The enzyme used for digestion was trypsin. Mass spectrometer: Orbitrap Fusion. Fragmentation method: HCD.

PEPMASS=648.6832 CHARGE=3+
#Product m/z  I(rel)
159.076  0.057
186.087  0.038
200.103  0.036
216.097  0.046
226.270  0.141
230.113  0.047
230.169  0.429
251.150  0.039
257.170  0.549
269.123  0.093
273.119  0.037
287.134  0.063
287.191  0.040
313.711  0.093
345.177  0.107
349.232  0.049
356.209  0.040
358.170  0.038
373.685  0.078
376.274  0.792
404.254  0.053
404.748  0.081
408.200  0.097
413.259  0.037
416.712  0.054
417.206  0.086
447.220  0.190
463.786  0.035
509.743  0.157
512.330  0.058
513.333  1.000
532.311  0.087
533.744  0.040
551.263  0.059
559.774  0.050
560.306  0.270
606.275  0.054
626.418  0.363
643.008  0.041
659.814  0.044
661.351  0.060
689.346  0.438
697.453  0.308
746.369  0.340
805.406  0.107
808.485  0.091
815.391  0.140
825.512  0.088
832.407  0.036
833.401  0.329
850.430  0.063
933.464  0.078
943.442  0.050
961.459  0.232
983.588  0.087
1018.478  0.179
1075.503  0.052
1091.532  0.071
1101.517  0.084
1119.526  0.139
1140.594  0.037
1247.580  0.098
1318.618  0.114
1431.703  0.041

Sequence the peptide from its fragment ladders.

The precursor is at m/z 648.6832, its charge is 3+, and its neutral mass is 1943.028 Da.

y ions: C-terminus first, starting mass water plus a proton (19.018):
y1 376.274: +357.256 = K(+229.16)
y2 513.333: +137.059 = H
y3 626.418: +113.085 = L/I
y4 697.453: +71.035 = A
y5 825.512: +128.059 = Q
y7 983.588: +158.076 = a gap that may be A + S, or G + T (this step gives no order)
Delta mass, final y ion to intact peptide (MH+): 960.45 = residues left unassigned

From the N-terminus, the b series, with one proton (1.007) as its origin:
b1 287.191: +286.184 = G with the terminal +229.16
b2 447.220: +160.029 = C(+57.02)
b3 560.306: +113.086 = L/I
b4 689.346: +129.040 = E
b5 746.369: +57.023 = G
b6 833.401: +87.032 = S
b7 961.459: +128.058 = Q
b8 1018.478: +57.019 = G
b9 1119.526: +101.048 = T
b10 1247.580: +128.054 = Q
b11 1318.618: +71.038 = A
b12 1431.703: +113.085 = L/I
Delta mass, final b ion to full peptide (MH+ minus water): 494.32 = a gap that may be H + K(+229.16) (this step gives no order)

The match is the peptide (tmt)-GC(cam)LEGSQGTQALHK(tmt). Its calculated mass is 1943.030 Da. The steps do not tell L from I, so the letters chosen there are not shown by the ladders.

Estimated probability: 99%
Fragment assignments:
m/z 376.274: y1+
m/z 513.333: y2+
m/z 257.170: y2++
m/z 626.418: y3+
m/z 313.711: y3++
m/z 697.453: y4+
m/z 349.232: y4++
m/z 825.512: y5+
m/z 413.259: y5++
m/z 463.786: y6++
m/z 983.588: y7+
m/z 287.191: b1+
m/z 447.220: b2+
m/z 560.306: b3+
m/z 689.346: b4+
m/z 746.369: b5+
m/z 833.401: b6+
m/z 961.459: b7+
m/z 1018.478: b8+
m/z 1119.526: b9+
m/z 1247.580: b10+
m/z 1318.618: b11+
m/z 1431.703: b12+
m/z 808.485: y5-NH3+
m/z 404.748: y5-NH3++
m/z 815.391: b6-H2O+
m/z 943.442: b7-H2O+
m/z 1101.517: b9-H2O+
m/z 532.311: a3+
m/z 661.351: a4+
m/z 805.406: a6+
m/z 933.464: a7+
m/z 1091.532: a9+
m/z 643.008: precursor-NH3+++
m/z 159.076: int. GT
m/z 186.087: int. QG
m/z 200.103: int. QA
m/z 216.097: int. SQ
m/z 230.113: int. TQ
m/z 251.150: int. LH
m/z 269.123: int. QGT-H2O
m/z 273.119: int. GSQ
m/z 287.134: int. QGT
m/z 358.170: int. GTQA
m/z 230.169: cleaved tag